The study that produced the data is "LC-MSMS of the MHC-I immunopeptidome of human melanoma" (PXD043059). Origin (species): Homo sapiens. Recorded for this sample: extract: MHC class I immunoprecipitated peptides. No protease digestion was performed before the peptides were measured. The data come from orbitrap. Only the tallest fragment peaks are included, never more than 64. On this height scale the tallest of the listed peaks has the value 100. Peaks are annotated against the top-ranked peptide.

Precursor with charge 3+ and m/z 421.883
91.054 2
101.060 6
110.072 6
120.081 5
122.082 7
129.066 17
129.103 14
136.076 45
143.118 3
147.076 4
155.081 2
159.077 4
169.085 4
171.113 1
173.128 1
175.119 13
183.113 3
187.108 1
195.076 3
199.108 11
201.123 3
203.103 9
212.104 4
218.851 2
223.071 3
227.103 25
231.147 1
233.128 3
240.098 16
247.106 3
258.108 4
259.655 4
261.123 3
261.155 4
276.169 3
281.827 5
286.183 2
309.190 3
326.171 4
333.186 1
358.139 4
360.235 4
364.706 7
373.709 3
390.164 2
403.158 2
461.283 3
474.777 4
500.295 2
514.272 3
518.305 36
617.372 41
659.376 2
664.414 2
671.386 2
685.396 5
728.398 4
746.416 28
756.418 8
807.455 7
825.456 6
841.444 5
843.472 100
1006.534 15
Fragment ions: 175.119 is y1 +R; 360.235 is y3 +GK; 461.283 is y4 +T; 231.147 is y4++; 518.305 is y5 +G; 259.655 is y5++; 617.372 is y6 +V; 309.190 is y6++; 746.416 is y7 +E; 373.709 is y7++; 843.472 is y8 +P; 281.827 is y8+++; 1006.534 is y9 +Y; 258.108 is b2 +EQ; 286.183 is y2-NH3; 500.295 is y5-H2O; 728.398 is y7-H2O; 364.706 is y7-H2O++; 825.456 is y8-H2O; 240.098 is b2-H2O; 403.158 is b3-H2O; 159.077 is int(GT); 199.108 is int(PE-CO); 227.103 is int(PE); 233.128 is int(YP-CO); 261.123 is int(YP); 326.171 is int(PEV); 390.164 is int(YPE); 136.076 is imm. Y
First choice: EQYPEVGTGKR
Certainty: 0.99
PTMs: none; Matched intensity: 72%; Backbone bonds with an ion: 8 of 10; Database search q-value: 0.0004; Order not fixed by the main ion series: E1-Q2, G9-K10